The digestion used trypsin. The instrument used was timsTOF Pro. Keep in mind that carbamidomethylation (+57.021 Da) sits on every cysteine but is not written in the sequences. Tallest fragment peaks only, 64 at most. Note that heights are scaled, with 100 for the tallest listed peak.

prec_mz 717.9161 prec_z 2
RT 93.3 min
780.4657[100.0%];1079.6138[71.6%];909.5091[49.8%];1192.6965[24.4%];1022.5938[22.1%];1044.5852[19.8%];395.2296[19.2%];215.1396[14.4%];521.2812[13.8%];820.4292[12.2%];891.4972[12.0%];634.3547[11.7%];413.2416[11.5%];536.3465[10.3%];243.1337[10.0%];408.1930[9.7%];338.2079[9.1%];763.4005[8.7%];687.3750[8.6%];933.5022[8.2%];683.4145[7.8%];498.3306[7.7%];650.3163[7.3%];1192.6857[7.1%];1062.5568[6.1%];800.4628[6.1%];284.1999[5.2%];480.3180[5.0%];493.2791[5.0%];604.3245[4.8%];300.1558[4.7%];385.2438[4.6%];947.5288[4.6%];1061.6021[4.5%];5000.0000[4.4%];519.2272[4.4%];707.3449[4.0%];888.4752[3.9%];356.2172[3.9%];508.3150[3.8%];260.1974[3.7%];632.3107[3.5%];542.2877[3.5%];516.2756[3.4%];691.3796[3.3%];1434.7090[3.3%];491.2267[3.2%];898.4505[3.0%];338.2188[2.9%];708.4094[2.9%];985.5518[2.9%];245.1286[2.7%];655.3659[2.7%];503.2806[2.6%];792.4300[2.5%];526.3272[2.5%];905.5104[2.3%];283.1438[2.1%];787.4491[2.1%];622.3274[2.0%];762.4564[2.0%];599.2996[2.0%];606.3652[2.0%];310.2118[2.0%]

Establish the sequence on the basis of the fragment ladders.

Precursor m/z 717.9161, charge 2+, neutral mass 1433.818 Da.

y series from the C-terminal end, starting value H2O + H+ (19.018):
y2 260.1974: +241.1796 = perhaps K + L/I (order unknown)
y4 536.3465: +276.1491 = perhaps L/I + Y (order unknown)
y5 683.4145: +147.0680 = F
y6 780.4657: +97.0512 = P
y7 909.5091: +129.0434 = E
y8 1022.5938: +113.0847 = L/I
y9 1079.6138: +57.0200 = G
y10 1192.6965: +113.0827 = L/I
From the end of the y ladder to the whole peptide (MH+): 242.13 = perhaps E + L/I, or K + N (order unknown)

The b series is read from the N-terminus and starts from a proton (1.007):
b2 243.1337: +242.1264 = perhaps E + L/I, or K + N (order unknown)
b3 356.2172: +113.0835 = L/I
b4 413.2416: +57.0244 = G
b5 526.3272: +113.0856 = L/I
b6 655.3659: +129.0387 = E
b? 1062.5568: +407.1909 = residues left unassigned
Gap from the last b ion to MH+ - H2O: 354.26 = residues left unassigned

Between the cleavages of b 1062.5568 and y 536.3465, by the precursor mass: 163.07 = Y
Between the cleavages of b 1062.5568 and y 260.1974, by the precursor mass: 113.08 = L/I

Reading, N- to C-terminus: <gap 242.1264>LGLEPFYL<gap 241.1796> (unresolved stretches are given as masses). I and L are not distinguished.

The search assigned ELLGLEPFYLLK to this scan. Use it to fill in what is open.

242.1264: EL, 242.127 by calculation
241.1796: LK, 241.179 by calculation
Total: 1433.817 Da calculated, 1433.818 Da from the precursor.

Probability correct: 99%
What each peak is: 780.47 -> y6, 1079.61 -> y9, 909.51 -> y7, 1192.70 -> y10, 1022.59 -> y8, 395.23 -> b4-18, 215.14 -> a2, 891.50 -> y7-18, 413.24 -> b4, 536.35 -> y4, 243.13 -> b2, 408.19 -> internal-PFY, 338.21 -> b3-18, 683.41 -> y5, 498.33 -> a5, 1062.56 -> b9, 284.20 -> internal-LLG, 300.16 -> internal-GLE, 385.24 -> a4, 1061.60 -> y9-18, 356.22 -> b3, 508.32 -> b5-18, 260.20 -> y2, 245.13 -> internal-PF, 655.37 -> b6, 503.28 -> y8-17^2+, 526.33 -> b5